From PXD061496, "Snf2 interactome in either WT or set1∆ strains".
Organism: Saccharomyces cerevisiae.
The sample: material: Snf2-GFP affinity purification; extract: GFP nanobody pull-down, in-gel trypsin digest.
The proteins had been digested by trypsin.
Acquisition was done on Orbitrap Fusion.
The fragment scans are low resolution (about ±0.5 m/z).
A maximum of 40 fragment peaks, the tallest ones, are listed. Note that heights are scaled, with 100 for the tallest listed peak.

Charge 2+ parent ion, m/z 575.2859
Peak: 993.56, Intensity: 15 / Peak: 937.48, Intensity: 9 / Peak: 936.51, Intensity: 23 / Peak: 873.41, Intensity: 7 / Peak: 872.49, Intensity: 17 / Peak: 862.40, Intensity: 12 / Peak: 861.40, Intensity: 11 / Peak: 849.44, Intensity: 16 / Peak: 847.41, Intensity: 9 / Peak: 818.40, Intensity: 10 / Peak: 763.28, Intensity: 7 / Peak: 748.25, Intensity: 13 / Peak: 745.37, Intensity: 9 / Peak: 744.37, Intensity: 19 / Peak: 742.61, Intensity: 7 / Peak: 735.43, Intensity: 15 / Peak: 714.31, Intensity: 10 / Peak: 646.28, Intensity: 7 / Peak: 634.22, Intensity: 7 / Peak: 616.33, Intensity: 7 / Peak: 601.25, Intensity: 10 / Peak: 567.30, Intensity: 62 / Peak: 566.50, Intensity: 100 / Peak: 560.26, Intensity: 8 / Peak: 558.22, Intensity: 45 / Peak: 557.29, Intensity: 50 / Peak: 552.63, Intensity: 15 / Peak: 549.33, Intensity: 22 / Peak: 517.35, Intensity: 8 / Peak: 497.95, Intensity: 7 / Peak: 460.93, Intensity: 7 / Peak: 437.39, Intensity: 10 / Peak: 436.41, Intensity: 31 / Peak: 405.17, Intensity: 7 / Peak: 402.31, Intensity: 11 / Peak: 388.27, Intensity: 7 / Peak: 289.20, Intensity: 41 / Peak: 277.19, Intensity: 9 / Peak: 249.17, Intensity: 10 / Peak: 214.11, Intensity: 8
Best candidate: [Carbamidomethyl]-VGSNGELFGGR
Assignment confidence: 0.80
Close rivals: none of these (0.20)
Measured neutral mass: 1148.557 Da
Fragment matches: {"289.20": "y3", "436.41": "y4", "437.39": "y4 M+1", "549.33": "y5", "566.50": "p-H2O(2+)", "601.25": "b6", "714.31": "b7", "735.43": "y7", "849.44": "y8", "861.40": "b8", "936.51": "y9", "937.48": "y9 M+1", "993.56": "y10"}